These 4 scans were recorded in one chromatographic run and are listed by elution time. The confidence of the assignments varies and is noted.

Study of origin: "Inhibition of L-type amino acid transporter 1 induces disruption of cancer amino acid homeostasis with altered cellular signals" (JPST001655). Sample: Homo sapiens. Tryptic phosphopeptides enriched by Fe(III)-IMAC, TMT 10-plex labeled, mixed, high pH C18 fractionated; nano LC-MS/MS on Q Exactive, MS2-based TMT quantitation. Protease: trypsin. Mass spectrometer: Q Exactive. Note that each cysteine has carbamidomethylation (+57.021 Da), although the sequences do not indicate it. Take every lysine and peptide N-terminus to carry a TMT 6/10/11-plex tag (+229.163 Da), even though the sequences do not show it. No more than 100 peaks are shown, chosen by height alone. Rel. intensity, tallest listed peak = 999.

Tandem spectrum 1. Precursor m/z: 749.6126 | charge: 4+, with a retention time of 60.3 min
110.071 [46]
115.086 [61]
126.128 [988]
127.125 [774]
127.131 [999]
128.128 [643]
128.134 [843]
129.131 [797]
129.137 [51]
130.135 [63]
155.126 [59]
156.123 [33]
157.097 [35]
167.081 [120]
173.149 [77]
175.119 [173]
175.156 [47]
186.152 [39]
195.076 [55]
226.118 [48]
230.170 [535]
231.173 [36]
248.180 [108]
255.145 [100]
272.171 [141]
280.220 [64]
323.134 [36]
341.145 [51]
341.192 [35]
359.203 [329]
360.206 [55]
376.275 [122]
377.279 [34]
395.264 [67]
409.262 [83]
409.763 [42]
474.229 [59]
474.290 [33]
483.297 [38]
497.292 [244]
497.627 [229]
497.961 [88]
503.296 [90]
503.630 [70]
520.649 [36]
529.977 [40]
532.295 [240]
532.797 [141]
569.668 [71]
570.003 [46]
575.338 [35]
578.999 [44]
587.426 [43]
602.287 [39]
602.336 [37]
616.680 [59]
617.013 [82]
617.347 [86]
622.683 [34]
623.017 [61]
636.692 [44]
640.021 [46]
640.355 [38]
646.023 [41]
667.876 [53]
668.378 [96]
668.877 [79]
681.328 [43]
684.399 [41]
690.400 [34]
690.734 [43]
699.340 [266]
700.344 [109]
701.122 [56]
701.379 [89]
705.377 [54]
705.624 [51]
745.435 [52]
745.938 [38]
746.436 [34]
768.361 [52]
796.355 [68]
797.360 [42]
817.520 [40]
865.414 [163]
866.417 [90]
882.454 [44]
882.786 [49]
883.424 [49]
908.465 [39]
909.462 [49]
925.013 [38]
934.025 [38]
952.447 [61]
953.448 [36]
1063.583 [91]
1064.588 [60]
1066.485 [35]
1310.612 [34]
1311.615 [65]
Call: KTEMDKS[Phospho]PFNSPS[Phospho]PQDSPR
Conf.: 0.65
Runners-up: KTEMDKS[Phospho]PFNS[Phospho]PSPQDSPR, 0.30
Too few site-determining ions to place the modification firmly.
Labelled peaks (top candidate):
175.119: y1
272.171: y2
359.203: y3
474.229: y4
602.287: y5
699.340: y6
587.426: b1
817.520: b3
409.262: b3++
1063.583: b5
532.295: b5++
474.290: b6+++
255.145: y2-NH3
341.192: y3-H2O
681.328: y6-H2O
768.361: y7-H3PO4
865.414: y8-H3PO4
952.447: y9-H3PO4
1066.485: y10-H3PO4
1310.612: y12-H3PO4
745.435: b7-H3PO4++
341.145: int(PQD)
230.170: tag ion
126.128: reporter ion
127.125: reporter ion
127.131: reporter ion
128.128: reporter ion
128.134: reporter ion
129.131: reporter ion
129.137: reporter ion
130.135: reporter ion
231.173: tag ion iso1
360.206: y3 iso1
409.763: b3++ iso1
532.797: b5++ iso1
700.344: y6 iso1
745.938: b7-H3PO4++ iso1
746.436: b7-H3PO4++ iso2
866.417: y8-H3PO4 iso1
953.448: y9-H3PO4 iso1
1064.588: b5 iso1

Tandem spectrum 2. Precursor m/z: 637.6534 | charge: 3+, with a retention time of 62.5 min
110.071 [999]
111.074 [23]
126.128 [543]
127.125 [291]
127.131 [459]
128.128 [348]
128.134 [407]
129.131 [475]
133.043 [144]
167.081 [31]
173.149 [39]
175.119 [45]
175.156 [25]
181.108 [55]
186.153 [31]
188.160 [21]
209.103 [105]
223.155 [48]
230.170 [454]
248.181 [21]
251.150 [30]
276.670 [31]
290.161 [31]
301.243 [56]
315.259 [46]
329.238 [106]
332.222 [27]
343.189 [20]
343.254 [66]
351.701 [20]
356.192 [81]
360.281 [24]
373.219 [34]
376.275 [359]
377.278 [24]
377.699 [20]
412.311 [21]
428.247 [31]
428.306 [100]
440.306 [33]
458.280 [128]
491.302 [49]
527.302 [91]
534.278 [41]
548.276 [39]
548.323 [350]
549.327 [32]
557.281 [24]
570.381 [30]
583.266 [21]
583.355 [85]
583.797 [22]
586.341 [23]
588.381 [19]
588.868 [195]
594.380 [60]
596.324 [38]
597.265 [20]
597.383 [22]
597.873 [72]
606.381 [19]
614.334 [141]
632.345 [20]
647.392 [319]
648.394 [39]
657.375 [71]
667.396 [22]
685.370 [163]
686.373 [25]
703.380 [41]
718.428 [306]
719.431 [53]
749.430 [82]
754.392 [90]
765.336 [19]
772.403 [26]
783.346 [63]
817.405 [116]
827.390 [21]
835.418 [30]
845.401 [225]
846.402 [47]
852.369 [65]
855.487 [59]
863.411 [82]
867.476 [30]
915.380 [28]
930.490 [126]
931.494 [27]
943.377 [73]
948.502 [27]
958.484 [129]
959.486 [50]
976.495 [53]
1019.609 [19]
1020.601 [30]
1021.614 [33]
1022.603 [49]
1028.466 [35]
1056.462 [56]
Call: LDS[Phospho]SACLHAVGDK
Conf.: 0.85
Runners-up: LDSS[Phospho]ACLHAVGDK, 0.10
Too few site-determining ions to place the modification firmly.
Labelled peaks (top candidate):
376.275: y1
491.302: y2
548.323: y3
647.392: y4
718.428: y5
855.487: y6
428.247: y6++
343.254: b1
458.280: b2
783.346: b5
943.377: b6
1056.462: b7
597.265: b8++
527.302: b3-H3PO4
614.334: b4-H3PO4
685.370: b5-H3PO4
765.336: b5-H2O
845.401: b6-H3PO4
958.484: b7-H3PO4
548.276: b8-H3PO4++
583.797: b9-H3PO4++
315.259: a1
915.380: a6
1028.466: a7
181.108: int(HA-CO)
209.103: int(HA)
223.155: int(LH-CO)
251.150: int(LH)
110.071: H immonium
133.043: C(cam) immonium
230.170: tag ion
126.128: reporter ion
127.125: reporter ion
127.131: reporter ion
128.128: reporter ion
128.134: reporter ion
129.131: reporter ion
111.074: H immonium iso1
377.278: y1 iso1
549.327: y3 iso1
648.394: y4 iso1
686.373: b5-H3PO4 iso1
719.431: y5 iso1
846.402: b6-H3PO4 iso1
959.486: b7-H3PO4 iso1

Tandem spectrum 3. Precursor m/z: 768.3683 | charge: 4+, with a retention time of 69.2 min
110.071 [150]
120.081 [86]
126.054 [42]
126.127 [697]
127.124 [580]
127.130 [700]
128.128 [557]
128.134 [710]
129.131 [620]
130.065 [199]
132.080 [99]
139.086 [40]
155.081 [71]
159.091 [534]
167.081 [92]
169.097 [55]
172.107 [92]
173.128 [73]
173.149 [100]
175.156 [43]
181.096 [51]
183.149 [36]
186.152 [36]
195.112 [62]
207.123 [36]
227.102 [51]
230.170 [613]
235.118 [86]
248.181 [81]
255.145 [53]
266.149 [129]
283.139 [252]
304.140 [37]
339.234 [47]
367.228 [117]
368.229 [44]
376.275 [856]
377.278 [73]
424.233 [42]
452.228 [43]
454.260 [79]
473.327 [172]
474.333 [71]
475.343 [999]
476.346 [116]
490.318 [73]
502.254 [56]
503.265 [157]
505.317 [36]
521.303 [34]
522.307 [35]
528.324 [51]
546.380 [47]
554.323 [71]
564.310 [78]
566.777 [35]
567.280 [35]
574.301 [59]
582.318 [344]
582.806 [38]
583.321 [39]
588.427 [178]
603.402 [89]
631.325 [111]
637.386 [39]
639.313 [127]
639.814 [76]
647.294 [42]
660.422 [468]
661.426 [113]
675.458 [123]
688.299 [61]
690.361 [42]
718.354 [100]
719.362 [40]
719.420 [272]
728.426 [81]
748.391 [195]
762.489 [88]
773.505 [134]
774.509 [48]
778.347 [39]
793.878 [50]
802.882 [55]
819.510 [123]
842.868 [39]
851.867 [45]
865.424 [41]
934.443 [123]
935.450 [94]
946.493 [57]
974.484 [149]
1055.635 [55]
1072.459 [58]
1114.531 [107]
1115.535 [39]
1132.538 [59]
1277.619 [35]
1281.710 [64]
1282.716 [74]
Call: HSQPS[Phospho]PEPHS[Phospho]PTEPPAWGSSIVK
Conf.: 0.98
Labelled peaks:
376.275: y1
475.343: y2
588.427: y3
675.458: y4
762.489: y5
819.510: y6
367.228: b1
454.260: b2
582.318: b3
1072.459: b7
564.310: b3-H2O
748.391: b5-H3PO4
974.484: b7-H3PO4
688.299: b10-H3PO4++
851.867: b13-H3PO4++
339.234: a1
554.323: a3
169.097: int(PA)
195.112: int(PP)
207.123: int(PH-CO)
227.102: int(PE)
235.118: int(PH)
266.149: int(PPA)
452.228: int(PPAW)
110.071: H immonium
159.091: W immonium
230.170: tag ion
126.127: reporter ion
127.124: reporter ion
127.130: reporter ion
128.128: reporter ion
128.134: reporter ion
129.131: reporter ion
368.229: b1 iso1
377.278: y1 iso1
476.346: y2 iso1
583.321: b3 iso1

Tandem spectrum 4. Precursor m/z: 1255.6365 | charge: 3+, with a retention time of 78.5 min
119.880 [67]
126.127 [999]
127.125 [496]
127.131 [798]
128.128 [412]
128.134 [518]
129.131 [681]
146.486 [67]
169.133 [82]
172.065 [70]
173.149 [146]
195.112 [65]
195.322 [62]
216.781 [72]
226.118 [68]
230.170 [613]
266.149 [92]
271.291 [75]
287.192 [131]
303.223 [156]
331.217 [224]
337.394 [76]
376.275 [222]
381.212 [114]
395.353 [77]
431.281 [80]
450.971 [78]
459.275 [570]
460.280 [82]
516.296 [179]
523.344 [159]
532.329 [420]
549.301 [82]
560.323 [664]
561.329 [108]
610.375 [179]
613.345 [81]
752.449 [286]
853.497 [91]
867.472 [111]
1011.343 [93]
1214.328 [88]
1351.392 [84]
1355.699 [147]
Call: TQTPPVS[Phospho]PAPQPTEERLPSSPVYEDAASFK
Conf.: 0.60
Runners-up: TQTPPVSPAPQPTEERLPSS[Phospho]PVYEDAASFK, 0.25
Too few site-determining ions to place the modification firmly.
Labelled peaks (top candidate):
376.275: y1
523.344: y2
610.375: y3
752.449: y5
867.472: y6
1355.699: y10
331.217: b1
459.275: b2
560.323: b3
853.497: b6
303.223: a1
431.281: a2
532.329: a3
195.112: int(PP)
226.118: int(PQ)
266.149: int(PAP)
230.170: tag ion
126.127: reporter ion
127.125: reporter ion
127.131: reporter ion
128.128: reporter ion
128.134: reporter ion
129.131: reporter ion
460.280: b2 iso1
561.329: b3 iso1